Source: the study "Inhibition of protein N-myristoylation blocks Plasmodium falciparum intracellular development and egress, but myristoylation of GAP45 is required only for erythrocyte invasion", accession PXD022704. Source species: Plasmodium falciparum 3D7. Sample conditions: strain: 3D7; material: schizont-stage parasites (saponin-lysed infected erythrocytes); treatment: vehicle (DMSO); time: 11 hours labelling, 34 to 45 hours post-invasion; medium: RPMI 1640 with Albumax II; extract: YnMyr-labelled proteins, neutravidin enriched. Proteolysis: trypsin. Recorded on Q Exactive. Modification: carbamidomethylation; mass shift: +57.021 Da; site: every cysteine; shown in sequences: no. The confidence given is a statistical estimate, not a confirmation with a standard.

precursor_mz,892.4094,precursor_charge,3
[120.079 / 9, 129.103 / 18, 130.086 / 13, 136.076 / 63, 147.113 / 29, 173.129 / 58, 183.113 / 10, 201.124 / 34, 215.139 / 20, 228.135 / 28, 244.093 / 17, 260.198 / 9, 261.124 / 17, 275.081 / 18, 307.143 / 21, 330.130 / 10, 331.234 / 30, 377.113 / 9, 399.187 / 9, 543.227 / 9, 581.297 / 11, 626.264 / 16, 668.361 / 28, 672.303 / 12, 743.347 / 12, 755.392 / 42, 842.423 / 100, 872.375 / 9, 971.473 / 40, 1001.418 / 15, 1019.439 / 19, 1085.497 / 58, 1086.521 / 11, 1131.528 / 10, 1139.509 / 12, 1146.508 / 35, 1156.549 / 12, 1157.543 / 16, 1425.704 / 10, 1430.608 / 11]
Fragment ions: 129.103 -> y1-H2O, 130.086 -> y1-NH3, 136.076 -> imm. Y, 147.113 -> y1, 173.129 -> a2, 183.113 -> b2-H2O, 201.124 -> b2, 228.135 -> IN internal, 244.093 -> NE internal, 260.198 -> y2, 275.081 -> NC internal, 330.130 -> AEE internal, 331.234 -> y3, 377.113 -> SEC internal, 399.187 -> b4-H2O, 668.361 -> y6, 672.303 -> b6-H2O, 743.347 -> b7-H2O, 755.392 -> y7, 842.423 -> y8, 872.375 -> b8-H2O, 971.473 -> y9, 1001.418 -> b9-H2O, 1019.439 -> b9, 1085.497 -> y10, 1139.509 -> y11-NH3, 1156.549 -> y11, 1157.543 -> y11+i, 1430.608 -> y13
Match: SISECLAEEIINCANESSSSYAIK (99%)
Mods: only the fixed ones | Explained intensity: 81% | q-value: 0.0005 | Protein: 40S ribosomal protein S5, putative (PF3D7_0721600, Q8IBN5) | Location: 159-182 | Measured neutral mass: 2674.206 Da